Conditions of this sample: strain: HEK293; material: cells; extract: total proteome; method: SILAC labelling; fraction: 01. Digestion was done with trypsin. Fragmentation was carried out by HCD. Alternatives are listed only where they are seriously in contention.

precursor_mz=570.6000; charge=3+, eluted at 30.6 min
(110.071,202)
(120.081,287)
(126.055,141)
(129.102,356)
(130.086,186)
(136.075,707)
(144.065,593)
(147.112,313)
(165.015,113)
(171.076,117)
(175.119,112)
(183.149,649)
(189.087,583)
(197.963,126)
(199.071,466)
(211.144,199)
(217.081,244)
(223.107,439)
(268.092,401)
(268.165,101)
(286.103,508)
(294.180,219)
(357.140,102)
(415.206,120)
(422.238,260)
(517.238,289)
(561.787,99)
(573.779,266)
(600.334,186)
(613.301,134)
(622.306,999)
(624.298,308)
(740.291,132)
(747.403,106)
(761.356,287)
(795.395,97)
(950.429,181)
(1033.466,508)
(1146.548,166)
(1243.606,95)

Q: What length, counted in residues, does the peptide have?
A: Length: 16 residues.

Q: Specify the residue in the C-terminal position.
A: Lysine, K.

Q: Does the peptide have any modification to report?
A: No, none.

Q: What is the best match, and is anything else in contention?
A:
  DTSYPLGSQHSDGAFK | very likely, 90%

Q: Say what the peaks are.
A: imm. H = 110.071, imm. F = 120.081, y1-H2O = 129.102, y1-NH3 = 130.086, imm. Y = 136.075, y1 = 147.112, internal PL-CO = 183.149, a2 = 189.087, b2-H2O = 199.071, internal PL = 211.144, b2 = 217.081, internal PLG = 268.165, b3-H2O = 286.103, y2 = 294.180, y4 = 422.238, y10++ = 517.238, y11++ = 573.779, y12-H2O++ = 613.301, y12++ = 622.306, y6 = 624.298, y7 = 761.356, y10 = 1033.466, y11 = 1146.548, y12 = 1243.606

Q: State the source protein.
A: Tudor domain-containing protein 3 (TDRD3, Q9H7E2), residues 389 to 404.

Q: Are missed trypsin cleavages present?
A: The peptide contains none.

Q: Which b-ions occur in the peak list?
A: b2.

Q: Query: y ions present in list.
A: y1, y2, y4, y6, y7, y10, y11 and y12.